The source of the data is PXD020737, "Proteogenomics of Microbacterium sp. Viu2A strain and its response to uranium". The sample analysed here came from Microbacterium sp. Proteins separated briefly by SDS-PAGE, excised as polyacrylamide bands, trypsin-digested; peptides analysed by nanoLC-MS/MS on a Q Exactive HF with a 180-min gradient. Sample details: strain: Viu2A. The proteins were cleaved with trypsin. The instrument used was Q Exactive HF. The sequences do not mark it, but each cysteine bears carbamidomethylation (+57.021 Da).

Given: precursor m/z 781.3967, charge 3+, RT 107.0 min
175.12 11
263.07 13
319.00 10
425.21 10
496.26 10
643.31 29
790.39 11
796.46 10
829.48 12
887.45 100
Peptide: GLPLEKDLVVDM(ox)EPFFASYR (probable)
Monoisotopic mass: 2341.1664 Da; Precursor mass error: +0.8 ppm; Order not fixed by the main ion series: G1-E13, S18-Y19
What each peak is: 887.45 y7+; 643.31 y5+; 263.07 int. DM(ox); 790.39 y6+; 175.12 y1+; 496.26 y4+; 425.21 y3+